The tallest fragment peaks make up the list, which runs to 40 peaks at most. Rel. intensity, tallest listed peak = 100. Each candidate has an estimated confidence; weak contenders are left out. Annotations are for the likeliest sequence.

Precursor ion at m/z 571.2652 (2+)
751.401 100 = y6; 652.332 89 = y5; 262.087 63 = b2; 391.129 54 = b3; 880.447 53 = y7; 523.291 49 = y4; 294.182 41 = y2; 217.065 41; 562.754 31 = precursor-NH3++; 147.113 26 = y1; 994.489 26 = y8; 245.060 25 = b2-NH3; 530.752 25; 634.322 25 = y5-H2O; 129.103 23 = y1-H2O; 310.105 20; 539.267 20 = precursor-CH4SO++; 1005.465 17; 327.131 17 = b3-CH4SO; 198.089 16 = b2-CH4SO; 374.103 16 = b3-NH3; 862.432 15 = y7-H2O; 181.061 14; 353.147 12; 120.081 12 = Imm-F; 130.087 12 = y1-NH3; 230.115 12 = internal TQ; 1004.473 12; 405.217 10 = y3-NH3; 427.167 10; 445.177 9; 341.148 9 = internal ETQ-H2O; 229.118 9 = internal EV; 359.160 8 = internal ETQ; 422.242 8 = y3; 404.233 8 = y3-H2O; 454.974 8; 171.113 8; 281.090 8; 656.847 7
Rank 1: M(ox)NEVETQFK - 0.99
Chemical formula: C48H76N12O18S | Intensity explained: 80% | Source protein: Endoplasmic reticulum aminopeptidase 1 (ERAP1, Q9NZ08) | Location: 692-700 | Species: Homo sapiens | Measured neutral mass: 1140.516 Da | Order not fixed by the main ion series: none

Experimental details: Species sampled: Homo sapiens. The data were collected using HCD fragmentation.